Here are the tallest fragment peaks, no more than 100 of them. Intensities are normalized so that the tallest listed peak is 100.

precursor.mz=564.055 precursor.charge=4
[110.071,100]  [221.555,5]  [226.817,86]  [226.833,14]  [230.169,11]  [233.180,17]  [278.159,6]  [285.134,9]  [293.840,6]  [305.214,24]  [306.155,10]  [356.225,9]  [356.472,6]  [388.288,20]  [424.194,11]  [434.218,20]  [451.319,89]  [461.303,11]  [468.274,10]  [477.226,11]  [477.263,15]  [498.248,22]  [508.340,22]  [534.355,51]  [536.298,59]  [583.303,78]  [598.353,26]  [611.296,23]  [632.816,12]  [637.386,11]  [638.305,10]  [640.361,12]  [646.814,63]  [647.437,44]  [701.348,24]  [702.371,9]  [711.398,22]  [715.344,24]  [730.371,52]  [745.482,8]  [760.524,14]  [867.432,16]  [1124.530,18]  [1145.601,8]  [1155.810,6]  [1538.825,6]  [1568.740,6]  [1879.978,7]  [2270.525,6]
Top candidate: [TMTpro]-YDFHQEPAHILM[Oxidation]K[TMTpro] (near certain)
Mods: a TMTpro tag on the N-terminus, oxidation on M12 and a TMTpro tag on K13; Matched intensity: 64%; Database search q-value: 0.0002
Labelled peaks: 451.319 -> y1; 598.353 -> y2; 356.225 -> y3^2; 468.274 -> b1; 583.303 -> b2; 730.371 -> b3; 867.432 -> b4; 434.218 -> b4^2; 498.248 -> b5^2; 1124.530 -> b6; 611.296 -> b7^2; 646.814 -> b8^2; 715.344 -> b9^2; 477.226 -> b9^3; 534.355 -> y2-CH4SO; 647.437 -> y3-CH4SO; 760.524 -> y4-CH4SO; 638.305 -> b8-NH3^2; 702.371 -> a3; 285.134 -> FH internal; 306.155 -> PAH internal; 110.071 -> immonium H; 305.214 -> intact tag

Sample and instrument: The proteins underwent trypsin digestion. MS instrument: Orbitrap Fusion Lumos.